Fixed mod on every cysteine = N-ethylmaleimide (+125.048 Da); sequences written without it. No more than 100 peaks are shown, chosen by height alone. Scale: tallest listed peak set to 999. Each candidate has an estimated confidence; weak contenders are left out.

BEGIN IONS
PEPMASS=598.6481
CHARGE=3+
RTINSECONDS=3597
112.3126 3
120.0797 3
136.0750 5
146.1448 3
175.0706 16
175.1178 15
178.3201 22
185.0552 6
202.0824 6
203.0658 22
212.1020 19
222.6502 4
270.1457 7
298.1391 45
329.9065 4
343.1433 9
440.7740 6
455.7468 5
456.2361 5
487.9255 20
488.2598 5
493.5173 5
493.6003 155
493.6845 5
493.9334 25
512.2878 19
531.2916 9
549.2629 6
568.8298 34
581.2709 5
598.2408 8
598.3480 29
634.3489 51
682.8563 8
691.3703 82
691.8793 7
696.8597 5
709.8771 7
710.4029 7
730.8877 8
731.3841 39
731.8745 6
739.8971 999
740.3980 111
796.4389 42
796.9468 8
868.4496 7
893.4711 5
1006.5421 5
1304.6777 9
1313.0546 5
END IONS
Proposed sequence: DSIPNMLLAEHEIRR 99%
Chemical formula: C76H128N24O24S
Error: -1.6 ppm
Cleavages seen: 9 of 14
Measured neutral mass: 1792.922 Da
Residues whose order the peaks leave open: D1-S2, A9-E10, H11-R14
Identified fragments: y(1) at 175.1178, y(5) at 710.4029, y(7)++ at 455.7468, y(8)++ at 512.2878, y(9)++ at 568.8298, y(10)++ at 634.3489, y(11)++ at 691.3703, y(12)++ at 739.8971, y(12)+++ at 493.6003, y(13)++ at 796.4389, y(13)+++ at 531.2916, b(2) at 203.0658, y(8)-NH3 at 1006.5421, y(11)-NH3++ at 682.8563, y(12)-H2O++ at 730.8877, y(12)-NH3++ at 731.3841, b(2)-H2O at 185.0552, b(3)-H2O at 298.1391, a(2) at 175.0706, internal PN at 212.1020, internal PNM at 343.1433, y(12)+++ isotope at 493.9334, y(12)++ isotope at 740.3980, y(13)++ isotope at 796.9468

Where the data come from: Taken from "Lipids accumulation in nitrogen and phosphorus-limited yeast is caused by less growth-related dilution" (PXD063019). Organisms in this study: Yarrowia lipolytica and Rhodotorula toruloides. The sample: strain: IFO0880; material: cells; method: label-free data-dependent acquisition, Orbitrap Fusion Lumos. Digestion: trypsin. The fragments were produced by HCD.